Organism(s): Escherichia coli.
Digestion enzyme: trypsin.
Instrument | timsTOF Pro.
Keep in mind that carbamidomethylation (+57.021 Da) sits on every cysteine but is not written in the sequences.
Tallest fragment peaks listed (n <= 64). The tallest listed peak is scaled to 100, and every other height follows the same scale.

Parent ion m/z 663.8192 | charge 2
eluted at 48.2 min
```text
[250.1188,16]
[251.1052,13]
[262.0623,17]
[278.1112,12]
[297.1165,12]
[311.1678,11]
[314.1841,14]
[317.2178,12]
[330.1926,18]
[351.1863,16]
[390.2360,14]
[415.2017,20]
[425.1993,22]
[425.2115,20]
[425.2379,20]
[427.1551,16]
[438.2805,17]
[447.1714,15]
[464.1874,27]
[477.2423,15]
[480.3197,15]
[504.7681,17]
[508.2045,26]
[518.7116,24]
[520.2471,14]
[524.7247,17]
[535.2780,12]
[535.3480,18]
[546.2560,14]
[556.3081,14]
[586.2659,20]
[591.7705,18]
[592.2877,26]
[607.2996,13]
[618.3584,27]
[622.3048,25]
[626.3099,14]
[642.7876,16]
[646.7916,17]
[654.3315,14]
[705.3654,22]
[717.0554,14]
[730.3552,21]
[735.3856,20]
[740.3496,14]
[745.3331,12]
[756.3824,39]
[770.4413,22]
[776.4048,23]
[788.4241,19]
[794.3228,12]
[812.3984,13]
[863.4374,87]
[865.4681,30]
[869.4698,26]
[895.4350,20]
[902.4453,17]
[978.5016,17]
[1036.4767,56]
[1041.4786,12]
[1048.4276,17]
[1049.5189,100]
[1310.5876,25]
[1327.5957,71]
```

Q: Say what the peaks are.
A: 390.2360 y3 +DKK | 592.2877 y5 +DS | 705.3654 y6 +L | 776.4048 y7 +A | 863.4374 y8 +S | 1049.5189 y9 +W | 278.1112 b2 +NY | 464.1874 b3 +W | 250.1188 a2

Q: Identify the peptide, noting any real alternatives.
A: NYWSALDSDKK (prob. 0.99)

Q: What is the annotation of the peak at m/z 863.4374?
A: The peak at m/z 863.4374 is assigned to y8, which represents the last 8 residues (SALDSDKK), charge 1+.

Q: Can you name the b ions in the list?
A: b2 and b3.

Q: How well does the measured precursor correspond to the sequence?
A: Using the theoretical m/z of 663.8199, one obtains an error of -1.0 ppm.